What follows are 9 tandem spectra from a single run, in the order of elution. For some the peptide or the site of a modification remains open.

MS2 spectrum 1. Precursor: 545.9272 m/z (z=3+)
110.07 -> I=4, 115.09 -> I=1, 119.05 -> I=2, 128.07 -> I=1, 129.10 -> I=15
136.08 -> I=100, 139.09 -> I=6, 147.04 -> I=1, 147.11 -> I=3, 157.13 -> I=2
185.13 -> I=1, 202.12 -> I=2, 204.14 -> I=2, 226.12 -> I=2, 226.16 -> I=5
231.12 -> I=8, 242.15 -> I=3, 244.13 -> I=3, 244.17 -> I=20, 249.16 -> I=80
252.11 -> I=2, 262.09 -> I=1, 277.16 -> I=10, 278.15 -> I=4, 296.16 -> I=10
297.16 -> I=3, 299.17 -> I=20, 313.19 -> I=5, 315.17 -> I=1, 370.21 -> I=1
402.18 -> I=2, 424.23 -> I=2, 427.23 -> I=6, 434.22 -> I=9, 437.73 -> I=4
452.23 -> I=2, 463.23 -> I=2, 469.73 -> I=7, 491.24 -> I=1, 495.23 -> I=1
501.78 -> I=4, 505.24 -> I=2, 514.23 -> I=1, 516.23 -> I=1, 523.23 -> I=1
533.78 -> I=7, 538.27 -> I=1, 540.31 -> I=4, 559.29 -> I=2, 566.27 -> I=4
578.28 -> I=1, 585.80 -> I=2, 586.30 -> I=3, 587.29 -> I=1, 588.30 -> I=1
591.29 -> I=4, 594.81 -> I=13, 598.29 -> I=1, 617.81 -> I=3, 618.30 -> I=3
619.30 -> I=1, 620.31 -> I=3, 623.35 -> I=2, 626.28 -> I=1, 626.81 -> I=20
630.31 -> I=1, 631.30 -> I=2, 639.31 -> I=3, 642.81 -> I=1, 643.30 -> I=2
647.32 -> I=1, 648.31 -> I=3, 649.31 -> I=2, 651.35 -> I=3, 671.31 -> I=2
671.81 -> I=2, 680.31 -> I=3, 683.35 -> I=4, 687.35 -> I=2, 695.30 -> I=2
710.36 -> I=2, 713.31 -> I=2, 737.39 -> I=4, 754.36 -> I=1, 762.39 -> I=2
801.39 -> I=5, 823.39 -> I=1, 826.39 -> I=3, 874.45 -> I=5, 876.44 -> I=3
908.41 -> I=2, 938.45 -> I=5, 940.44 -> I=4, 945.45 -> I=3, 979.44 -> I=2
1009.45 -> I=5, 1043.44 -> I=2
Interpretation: no reliable match

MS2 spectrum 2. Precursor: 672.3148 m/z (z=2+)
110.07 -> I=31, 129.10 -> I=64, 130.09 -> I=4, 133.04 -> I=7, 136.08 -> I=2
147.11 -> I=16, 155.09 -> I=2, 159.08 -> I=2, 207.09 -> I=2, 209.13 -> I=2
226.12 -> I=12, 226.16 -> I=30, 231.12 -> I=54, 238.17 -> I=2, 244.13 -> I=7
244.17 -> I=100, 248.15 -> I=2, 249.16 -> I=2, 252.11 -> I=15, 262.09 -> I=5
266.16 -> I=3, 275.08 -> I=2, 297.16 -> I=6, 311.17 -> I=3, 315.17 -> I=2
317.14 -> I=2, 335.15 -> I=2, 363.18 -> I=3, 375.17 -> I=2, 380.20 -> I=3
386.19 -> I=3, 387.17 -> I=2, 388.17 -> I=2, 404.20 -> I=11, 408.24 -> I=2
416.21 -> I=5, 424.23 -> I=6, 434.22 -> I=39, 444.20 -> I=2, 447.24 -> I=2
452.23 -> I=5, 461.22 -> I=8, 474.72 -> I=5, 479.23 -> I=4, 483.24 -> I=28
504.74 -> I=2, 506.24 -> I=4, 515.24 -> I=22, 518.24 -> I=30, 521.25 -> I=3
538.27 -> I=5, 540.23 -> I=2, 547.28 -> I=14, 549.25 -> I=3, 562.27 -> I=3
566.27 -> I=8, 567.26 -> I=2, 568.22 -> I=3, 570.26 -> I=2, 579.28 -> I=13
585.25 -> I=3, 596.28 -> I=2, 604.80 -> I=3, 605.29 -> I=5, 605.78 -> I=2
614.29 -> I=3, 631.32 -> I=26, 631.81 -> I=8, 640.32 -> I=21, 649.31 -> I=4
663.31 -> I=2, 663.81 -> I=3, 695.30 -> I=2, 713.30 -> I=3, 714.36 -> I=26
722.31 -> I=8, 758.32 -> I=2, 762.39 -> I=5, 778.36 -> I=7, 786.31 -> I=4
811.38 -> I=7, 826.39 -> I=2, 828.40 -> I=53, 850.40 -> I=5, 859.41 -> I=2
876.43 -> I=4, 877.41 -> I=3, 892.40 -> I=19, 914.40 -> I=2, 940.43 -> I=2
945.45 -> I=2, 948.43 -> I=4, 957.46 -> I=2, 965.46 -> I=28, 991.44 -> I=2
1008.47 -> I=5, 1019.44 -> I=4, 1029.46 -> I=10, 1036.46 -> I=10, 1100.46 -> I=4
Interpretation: ADKHNM[Oxidation]LGGC[Carbamidomethyl]PK
Probability: 99%
Share of listed intensity explained: 77%
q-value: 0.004
Organism: Schistosoma japonicum
Residues whose order the peaks leave open: A1-D2
Identified fragments: 110.07 immonium H, 129.10 y1-H2O, 130.09 y1-NH3, 133.04 immonium C(cam), 147.11 y1, 159.08 a2, 226.16 y2-H2O, 238.17 int(KH-CO), 244.13 int(DK), 244.17 y2, 252.11 int(HN), 262.09 int(NM[Oxidation]), 266.16 int(KH), 275.08 int(GGC[Carbamidomethyl]), 297.16 b3-H2O, 315.17 b3, 375.17 int(NM[Oxidation]L), 380.20 int(KHN), 387.17 y3-NH3, 388.17 int(LGGC[Carbamidomethyl]), 404.20 y3, 424.23 a4, 434.22 b4-H2O, 444.20 y4-NH3, 452.23 b4, 461.22 y4, 483.24 y9-CH4SO++, 515.24 y9++, 518.24 y5, 538.27 a5, 547.28 y10-CH4SO++, 549.25 b5-NH3, 566.27 b5, 579.28 y10++, 631.32 y6, 640.32 p-CH4SO++, 649.31 b6-CH4SO, 663.31 p-H2O++, 663.81 p-H2O++ M+1, 713.30 b6, 714.36 y7-CH4SO, 762.39 b7-CH4SO, 778.36 y7, 826.39 b7, 828.40 y8-CH4SO, 892.40 y8, 940.43 b9, 965.46 y9-CH4SO, 1029.46 y9, 1036.46 b10-CH4SO, 1100.46 b10

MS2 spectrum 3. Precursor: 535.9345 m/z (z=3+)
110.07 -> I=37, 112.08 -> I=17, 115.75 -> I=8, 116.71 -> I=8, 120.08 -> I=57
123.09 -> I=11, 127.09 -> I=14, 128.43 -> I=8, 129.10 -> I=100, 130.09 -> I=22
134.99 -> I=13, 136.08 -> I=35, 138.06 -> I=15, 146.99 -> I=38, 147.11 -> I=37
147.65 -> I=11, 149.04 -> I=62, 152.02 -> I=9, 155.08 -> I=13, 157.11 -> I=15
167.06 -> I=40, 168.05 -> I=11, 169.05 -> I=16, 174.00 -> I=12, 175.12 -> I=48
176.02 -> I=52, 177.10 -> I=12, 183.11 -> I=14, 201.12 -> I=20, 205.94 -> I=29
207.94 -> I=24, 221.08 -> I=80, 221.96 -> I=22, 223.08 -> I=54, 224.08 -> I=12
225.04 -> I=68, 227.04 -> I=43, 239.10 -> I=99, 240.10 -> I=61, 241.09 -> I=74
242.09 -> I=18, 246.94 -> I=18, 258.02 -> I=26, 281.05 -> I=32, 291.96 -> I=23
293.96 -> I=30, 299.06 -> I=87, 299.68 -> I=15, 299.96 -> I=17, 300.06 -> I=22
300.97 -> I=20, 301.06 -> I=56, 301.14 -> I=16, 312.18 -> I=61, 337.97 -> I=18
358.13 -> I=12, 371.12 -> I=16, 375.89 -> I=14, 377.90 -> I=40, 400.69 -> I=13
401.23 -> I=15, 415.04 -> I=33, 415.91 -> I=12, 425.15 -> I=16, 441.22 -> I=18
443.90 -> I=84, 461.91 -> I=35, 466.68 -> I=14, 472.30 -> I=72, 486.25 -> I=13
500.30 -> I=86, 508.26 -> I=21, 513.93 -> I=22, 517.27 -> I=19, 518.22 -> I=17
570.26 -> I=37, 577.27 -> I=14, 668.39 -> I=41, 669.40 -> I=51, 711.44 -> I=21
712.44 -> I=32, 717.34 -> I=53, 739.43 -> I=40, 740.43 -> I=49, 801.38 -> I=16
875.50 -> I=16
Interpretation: RPFVPAAM[Oxidation]FEEHR as its M+3 isotope
Probability: 90%
Share of listed intensity explained: 26%
Organism: Homo sapiens
Residues whose order the peaks leave open: R1-F3, P5-A6
Identified fragments: 110.07 immonium H, 120.08 immonium F, 157.11 y1-H2O, 175.12 y1, 312.18 y2, 401.23 b3, 441.22 y3, 500.30 b4, 508.26 b9-H2O++, 517.27 b9++, 570.26 y4, 668.39 b6, 669.40 b6 M+1, 711.44 a7, 712.44 a7 M+1, 717.34 y5, 739.43 b7, 740.43 b7 M+1

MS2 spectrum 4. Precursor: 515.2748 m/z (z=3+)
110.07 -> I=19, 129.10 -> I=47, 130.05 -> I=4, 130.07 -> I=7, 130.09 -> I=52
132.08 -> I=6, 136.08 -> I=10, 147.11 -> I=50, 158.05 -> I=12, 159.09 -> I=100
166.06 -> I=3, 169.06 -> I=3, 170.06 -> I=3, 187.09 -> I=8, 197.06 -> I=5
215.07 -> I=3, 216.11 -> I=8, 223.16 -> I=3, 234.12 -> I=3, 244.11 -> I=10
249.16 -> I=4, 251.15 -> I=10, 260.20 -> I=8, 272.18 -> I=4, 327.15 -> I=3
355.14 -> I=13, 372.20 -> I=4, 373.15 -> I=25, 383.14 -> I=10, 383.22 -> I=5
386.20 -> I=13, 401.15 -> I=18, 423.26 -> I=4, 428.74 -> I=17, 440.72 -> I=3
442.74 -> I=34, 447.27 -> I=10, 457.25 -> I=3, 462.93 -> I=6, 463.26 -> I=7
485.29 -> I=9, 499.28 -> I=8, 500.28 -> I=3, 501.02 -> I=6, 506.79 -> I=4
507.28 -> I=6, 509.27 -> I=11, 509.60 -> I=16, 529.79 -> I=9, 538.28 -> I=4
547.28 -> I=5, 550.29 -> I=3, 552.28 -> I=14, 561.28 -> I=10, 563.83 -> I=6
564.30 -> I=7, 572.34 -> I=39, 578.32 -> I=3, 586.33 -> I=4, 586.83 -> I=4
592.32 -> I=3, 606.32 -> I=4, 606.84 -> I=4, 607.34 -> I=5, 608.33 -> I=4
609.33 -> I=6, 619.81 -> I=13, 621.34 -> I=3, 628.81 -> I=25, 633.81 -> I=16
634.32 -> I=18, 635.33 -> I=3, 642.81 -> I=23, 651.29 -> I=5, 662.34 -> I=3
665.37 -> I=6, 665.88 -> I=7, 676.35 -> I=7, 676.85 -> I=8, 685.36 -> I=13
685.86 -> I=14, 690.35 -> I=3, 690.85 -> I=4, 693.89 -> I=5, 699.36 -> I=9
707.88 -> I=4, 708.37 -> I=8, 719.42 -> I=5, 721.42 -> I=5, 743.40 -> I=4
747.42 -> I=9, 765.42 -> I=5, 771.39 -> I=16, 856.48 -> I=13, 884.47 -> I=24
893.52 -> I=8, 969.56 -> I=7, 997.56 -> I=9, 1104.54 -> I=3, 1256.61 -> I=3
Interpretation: [Formyl]-EGWLHKRGEYIK
Probability: 90%
Share of listed intensity explained: 60%
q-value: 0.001
Residues whose order the peaks leave open: L4-H5, G8-E9
Identified fragments: 110.07 immonium H, 129.10 y1-H2O, 130.05 a1, 130.09 y1-NH3, 136.08 immonium Y, 147.11 y1, 158.05 b1, 159.09 immonium W, 197.06 b2-H2O, 215.07 b2, 216.11 int(GW-CO), 223.16 int(LH-CO), 244.11 int(GW), 251.15 int(LH), 260.20 y2, 373.15 a3, 383.14 b3-H2O, 383.22 y6++, 401.15 b3, 423.26 y3, 447.27 y7++, 462.93 y11+++, 463.26 y11+++ M+1, 506.79 y8-H2O++, 507.28 y8-NH3++, 509.27 p-H2O+++, 509.60 p-NH3+++, 552.28 b9-H2O++, 561.28 b9++, 563.83 y9-NH3++, 572.34 y9++, 609.33 y5, 633.81 b10-H2O++, 642.81 b10++, 651.29 b5, 665.37 y10++, 665.88 y10++ M+1, 690.35 b11-H2O++, 690.85 b11-NH3++, 693.89 y11++, 699.36 b11++, 747.42 y6-H2O, 765.42 y6, 893.52 y7

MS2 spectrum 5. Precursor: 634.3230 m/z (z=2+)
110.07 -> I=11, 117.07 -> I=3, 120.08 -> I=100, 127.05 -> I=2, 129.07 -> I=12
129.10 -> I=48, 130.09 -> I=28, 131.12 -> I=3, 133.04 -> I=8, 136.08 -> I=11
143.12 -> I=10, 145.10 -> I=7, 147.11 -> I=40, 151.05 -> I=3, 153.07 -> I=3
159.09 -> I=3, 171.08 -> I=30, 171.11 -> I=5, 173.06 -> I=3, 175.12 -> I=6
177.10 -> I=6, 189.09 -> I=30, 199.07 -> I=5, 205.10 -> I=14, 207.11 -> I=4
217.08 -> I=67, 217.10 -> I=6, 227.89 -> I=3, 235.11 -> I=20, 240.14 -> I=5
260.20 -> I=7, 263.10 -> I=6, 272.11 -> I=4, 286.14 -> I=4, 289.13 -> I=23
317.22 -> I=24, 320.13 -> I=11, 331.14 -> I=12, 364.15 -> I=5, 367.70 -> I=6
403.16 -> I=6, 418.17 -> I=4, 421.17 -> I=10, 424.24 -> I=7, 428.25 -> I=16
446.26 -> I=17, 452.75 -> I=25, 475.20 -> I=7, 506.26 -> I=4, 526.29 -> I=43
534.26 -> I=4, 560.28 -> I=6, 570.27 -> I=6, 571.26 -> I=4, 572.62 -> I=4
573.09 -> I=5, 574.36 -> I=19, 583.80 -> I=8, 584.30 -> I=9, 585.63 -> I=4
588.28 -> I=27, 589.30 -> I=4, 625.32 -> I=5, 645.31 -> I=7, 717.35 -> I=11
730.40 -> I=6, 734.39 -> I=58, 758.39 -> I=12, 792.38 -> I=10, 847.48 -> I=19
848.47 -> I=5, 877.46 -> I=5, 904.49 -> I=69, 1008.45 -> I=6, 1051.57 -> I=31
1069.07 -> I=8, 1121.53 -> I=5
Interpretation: TDFGLC[Carbamidomethyl]KEGIK
Probability: 99%
Share of listed intensity explained: 75%
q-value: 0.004
Organism: Homo sapiens
Residues whose order the peaks leave open: none
Identified fragments: 120.08 immonium F, 129.10 y1-H2O, 130.09 y1-NH3, 133.04 immonium C(cam), 143.12 int(GL-CO), 147.11 y1, 171.11 int(GL), 177.10 int(FG-CO), 189.09 a2, 199.07 b2-H2O, 205.10 int(FG), 217.08 b2, 260.20 y2, 289.13 int(C[Carbamidomethyl]K), 317.22 y3, 320.13 int(DFG), 331.14 int(GLC[Carbamidomethyl]), 364.15 b3, 367.70 y6++, 403.16 b4-H2O, 421.17 b4, 424.24 y7++, 428.25 y4-H2O, 446.26 y4, 452.75 y8++, 475.20 int(C[Carbamidomethyl]KEG), 506.26 a5, 526.29 y9++, 534.26 b5, 574.36 y5, 583.80 y10++, 584.30 y10++ M+1, 625.32 p-H2O++, 734.39 y6, 847.48 y7, 904.49 y8, 1008.45 b9, 1051.57 y9, 1121.53 b10

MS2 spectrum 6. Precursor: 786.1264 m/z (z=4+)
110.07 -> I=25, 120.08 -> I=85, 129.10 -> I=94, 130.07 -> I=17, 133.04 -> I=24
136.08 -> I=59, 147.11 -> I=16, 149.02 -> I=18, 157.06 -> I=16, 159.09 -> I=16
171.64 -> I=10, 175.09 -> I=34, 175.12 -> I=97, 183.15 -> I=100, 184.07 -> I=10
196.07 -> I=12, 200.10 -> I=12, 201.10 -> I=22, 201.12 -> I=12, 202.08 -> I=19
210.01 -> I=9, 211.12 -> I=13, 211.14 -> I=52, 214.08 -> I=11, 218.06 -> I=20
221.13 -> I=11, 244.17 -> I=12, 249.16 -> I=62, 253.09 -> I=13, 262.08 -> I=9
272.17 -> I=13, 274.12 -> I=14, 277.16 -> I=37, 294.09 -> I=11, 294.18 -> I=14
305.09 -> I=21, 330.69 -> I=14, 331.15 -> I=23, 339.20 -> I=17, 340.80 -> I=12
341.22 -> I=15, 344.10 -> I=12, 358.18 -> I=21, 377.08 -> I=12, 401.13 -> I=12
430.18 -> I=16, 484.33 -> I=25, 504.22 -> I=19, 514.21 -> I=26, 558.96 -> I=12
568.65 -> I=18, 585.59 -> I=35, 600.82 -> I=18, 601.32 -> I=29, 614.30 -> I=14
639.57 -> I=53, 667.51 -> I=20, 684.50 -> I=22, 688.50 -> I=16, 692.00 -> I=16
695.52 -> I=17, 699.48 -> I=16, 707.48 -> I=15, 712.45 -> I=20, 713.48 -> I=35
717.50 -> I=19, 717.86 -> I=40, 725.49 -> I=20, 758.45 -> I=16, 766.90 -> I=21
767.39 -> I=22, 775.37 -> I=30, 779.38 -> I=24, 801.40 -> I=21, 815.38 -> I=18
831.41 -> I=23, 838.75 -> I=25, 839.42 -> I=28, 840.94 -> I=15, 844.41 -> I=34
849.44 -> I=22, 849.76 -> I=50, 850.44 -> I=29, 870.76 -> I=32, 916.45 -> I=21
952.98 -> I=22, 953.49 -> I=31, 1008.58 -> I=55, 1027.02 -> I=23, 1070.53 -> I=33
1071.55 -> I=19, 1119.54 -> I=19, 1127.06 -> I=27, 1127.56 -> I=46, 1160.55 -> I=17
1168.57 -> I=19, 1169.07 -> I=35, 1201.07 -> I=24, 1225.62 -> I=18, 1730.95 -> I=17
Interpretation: GGSC[Carbamidomethyl]GLPLM[Oxidation]NSFNLKDM[Dioxidation]APGLGSETRLDR
Probability: 40%
Identified fragments: 120.08 immonium F, 133.04 immonium C(cam), 175.12 y1, 184.07 b3-H2O, 202.08 b3, 330.69 y5++, 344.10 b4-H2O, 401.13 b5-H2O, 514.21 b6-H2O, 600.82 y11++, 717.86 y13++, 775.37 y14++, 839.42 y15++, 870.76 y23+++, 916.45 y8-NH3, 952.98 y17++, 1127.06 y20++, 1127.56 y20++ M+1

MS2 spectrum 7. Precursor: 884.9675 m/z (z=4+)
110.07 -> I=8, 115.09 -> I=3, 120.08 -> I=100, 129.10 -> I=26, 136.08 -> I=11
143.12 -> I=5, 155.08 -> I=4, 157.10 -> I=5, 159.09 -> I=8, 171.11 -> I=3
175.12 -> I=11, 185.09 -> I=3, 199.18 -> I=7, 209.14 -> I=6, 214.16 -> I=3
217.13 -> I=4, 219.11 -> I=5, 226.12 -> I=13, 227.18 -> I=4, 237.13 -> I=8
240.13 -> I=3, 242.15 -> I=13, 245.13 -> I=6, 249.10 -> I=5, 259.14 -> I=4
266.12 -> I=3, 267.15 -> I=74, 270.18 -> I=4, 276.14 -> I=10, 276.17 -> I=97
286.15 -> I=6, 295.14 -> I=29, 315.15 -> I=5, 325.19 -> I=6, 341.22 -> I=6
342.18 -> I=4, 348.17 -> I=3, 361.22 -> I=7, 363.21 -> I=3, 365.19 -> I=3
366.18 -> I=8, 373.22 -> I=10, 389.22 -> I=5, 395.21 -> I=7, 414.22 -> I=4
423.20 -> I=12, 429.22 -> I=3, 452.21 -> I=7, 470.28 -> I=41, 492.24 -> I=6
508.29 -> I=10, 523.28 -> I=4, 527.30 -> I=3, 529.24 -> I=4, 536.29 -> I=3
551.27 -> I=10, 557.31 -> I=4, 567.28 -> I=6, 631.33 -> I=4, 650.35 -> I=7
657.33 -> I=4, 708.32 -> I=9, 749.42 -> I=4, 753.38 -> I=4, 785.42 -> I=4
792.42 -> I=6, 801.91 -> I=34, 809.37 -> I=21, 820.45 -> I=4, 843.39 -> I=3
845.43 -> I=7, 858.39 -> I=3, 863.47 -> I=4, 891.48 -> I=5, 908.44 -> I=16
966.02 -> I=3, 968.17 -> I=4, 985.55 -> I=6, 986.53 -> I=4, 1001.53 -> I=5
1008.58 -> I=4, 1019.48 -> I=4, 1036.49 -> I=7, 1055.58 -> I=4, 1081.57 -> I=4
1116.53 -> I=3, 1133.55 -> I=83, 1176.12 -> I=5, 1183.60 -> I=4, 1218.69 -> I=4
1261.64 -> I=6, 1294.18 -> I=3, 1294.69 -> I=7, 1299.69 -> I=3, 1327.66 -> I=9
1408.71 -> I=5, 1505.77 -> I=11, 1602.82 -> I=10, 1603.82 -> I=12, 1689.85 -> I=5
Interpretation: FFAGIVWQHVYEKKLSPPFKPQVTSETDTR as its M+1 isotope
Probability: 95%
Share of listed intensity explained: 83%
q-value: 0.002
Organism: Homo sapiens
Residues whose order the peaks leave open: V6-Q8, H9-V10, Y11-K13, K14-L15, S25-E26, T27-D28
Identified fragments: 110.07 immonium H, 120.08 immonium F, 136.08 immonium Y, 143.12 int(GI-CO), 157.10 int(SP-CO), 159.09 immonium W, 171.11 int(GI), 175.12 y1, 185.09 int(SP), 209.14 int(HV-CO), 217.13 int(PF-CO), 219.11 int(FA), 226.12 int(PQ), 237.13 int(HV), 242.15 int(AGI), 245.13 int(PF), 259.14 y2-NH3, 266.12 int(QH), 267.15 a2, 270.18 int(GIV), 276.14 int(FAG), 276.17 y2, 286.15 int(VW), 295.14 b2, 315.15 int(WQ), 325.19 int(PQV), 341.22 int(AGIV), 342.18 int(PPF), 348.17 b3-H2O, 365.19 int(QHV), 366.18 b3, 373.22 int(PFK), 389.22 int(FAGI), 395.21 a4, 414.22 int(VWQ), 423.20 b4, 429.22 int(SPPF), 452.21 int(WQH), 470.28 int(PPFK), 492.24 y4, 508.29 a5, 527.30 int(IVWQ), 529.24 int(HVYE), 536.29 b5, 551.27 int(VWQH), 567.28 y10++, 631.33 y11++, 708.32 y6, 753.38 y13++, 801.91 y14++, 809.37 y7, 845.43 y15++, 908.44 y8, 966.02 y17++, 1036.49 y9, 1116.53 y10-NH3, 1133.55 y10, 1176.12 y20++, 1261.64 y11, 1294.18 y22++, 1294.69 y22++ M+1, 1408.71 y12, 1505.77 y13, 1602.82 y14, 1603.82 y14 M+1, 1689.85 y15

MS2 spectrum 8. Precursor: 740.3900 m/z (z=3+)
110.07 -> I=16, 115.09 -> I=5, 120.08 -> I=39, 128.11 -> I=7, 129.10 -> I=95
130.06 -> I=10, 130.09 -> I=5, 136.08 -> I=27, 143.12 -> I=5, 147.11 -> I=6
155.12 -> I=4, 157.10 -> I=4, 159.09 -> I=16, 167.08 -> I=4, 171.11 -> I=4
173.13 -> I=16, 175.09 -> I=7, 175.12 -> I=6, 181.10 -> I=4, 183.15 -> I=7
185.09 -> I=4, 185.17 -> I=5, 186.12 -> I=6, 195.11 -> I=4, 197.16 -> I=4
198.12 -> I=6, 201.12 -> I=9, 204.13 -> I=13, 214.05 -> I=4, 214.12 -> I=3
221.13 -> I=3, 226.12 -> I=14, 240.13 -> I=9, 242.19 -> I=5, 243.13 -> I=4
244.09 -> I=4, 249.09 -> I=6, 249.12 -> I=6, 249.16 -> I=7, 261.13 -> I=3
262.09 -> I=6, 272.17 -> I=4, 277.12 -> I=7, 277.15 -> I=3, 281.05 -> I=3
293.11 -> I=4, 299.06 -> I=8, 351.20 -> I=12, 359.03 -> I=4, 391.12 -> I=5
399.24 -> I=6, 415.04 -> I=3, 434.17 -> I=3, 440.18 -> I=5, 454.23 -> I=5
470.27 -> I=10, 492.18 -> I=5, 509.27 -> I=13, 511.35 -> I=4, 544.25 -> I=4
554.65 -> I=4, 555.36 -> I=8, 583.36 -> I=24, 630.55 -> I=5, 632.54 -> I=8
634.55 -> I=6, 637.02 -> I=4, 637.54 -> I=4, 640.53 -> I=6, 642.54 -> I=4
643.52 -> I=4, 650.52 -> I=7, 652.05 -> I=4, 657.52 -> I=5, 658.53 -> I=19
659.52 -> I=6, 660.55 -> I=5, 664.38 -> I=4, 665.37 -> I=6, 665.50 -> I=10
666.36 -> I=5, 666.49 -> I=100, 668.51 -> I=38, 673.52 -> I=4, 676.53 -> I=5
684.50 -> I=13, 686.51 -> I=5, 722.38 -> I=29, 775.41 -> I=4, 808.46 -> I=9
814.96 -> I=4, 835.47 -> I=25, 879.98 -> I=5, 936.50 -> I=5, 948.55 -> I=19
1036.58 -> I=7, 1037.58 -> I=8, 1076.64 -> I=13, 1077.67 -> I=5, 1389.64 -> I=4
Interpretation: VTM[Oxidation]NEFEYLKLLGK[Formyl]GTFGK
Probability: 90%
Share of listed intensity explained: 37%
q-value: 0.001
Organism: Homo sapiens
Residues whose order the peaks leave open: V1-T2, N4-E5, F6-L9, G15-T16
Identified fragments: 120.08 immonium F, 129.10 y1-H2O, 130.09 y1-NH3, 136.08 immonium Y, 147.11 y1, 173.13 a2, 186.12 y2-H2O, 201.12 b2, 204.13 y2, 351.20 y3, 391.12 int(M[Oxidation]NE), 440.18 int(FEY), 492.18 int(TM[Oxidation]NE), 509.27 y5, 665.37 y6, 722.38 y7, 814.96 y14++, 835.47 y8, 936.50 y16++, 948.55 y9, 1076.64 y10

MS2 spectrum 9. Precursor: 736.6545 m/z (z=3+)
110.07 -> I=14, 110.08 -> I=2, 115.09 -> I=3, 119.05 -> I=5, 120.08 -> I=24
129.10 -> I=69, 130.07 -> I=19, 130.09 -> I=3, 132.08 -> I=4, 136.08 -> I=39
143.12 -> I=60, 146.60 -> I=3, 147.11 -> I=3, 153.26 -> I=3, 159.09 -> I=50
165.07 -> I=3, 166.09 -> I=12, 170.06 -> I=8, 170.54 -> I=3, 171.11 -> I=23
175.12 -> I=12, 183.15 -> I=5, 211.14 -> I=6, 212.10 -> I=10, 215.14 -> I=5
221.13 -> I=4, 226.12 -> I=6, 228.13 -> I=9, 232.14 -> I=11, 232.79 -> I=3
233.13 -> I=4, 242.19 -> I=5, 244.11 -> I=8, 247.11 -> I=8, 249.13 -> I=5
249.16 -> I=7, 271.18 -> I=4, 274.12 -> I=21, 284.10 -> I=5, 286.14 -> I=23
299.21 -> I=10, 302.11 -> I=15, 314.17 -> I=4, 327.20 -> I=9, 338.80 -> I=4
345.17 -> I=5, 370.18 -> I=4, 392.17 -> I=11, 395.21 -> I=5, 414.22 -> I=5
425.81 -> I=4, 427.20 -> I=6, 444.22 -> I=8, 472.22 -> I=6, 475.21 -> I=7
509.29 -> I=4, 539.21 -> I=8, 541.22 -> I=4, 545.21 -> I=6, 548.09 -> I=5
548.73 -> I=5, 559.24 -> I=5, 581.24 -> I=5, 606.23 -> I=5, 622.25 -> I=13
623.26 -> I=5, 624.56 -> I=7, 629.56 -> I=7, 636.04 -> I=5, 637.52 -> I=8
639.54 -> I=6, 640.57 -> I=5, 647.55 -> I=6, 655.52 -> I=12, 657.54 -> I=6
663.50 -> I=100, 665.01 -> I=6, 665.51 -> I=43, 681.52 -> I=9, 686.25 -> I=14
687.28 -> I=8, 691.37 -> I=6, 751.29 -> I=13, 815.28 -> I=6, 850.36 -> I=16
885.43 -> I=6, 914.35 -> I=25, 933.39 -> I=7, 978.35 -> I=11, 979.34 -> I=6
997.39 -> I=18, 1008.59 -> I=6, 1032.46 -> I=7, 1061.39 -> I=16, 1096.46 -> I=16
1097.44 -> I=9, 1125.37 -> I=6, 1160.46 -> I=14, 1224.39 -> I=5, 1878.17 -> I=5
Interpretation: AVDWWGLGVVM[Oxidation]YEMM[Dioxidation]C[Carbamidomethyl]GR
Probability: 40%
Not ruled out: AVDWWGLGVVM[Oxidation]YEM[Dioxidation]MC[Carbamidomethyl]GR, probability 35%
Identified fragments for the first candidate: 136.08 immonium Y, 143.12 a2, 159.09 immonium W, 171.11 b2, 175.12 y1, 228.13 int(GLG), 232.14 y2, 286.14 b3, 327.20 int(GLGV), 392.17 y3, 444.22 a4, 472.22 b4, 545.21 int(DWWG), 686.25 y5, 815.28 y6, 885.43 b8, 978.35 y7, 1125.37 y8

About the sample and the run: Organism(s): Homo sapiens. Recorded for this sample: strain: HEK293T; material: cells; genotype: HA-AKT1 overexpression; time: 48 h post transfection; extract: HA immunoprecipitation, AKT1 gel band. enzyme=trypsin. The mass spectrometer used was Orbitrap Fusion Lumos, with HCD as the fragmentation method.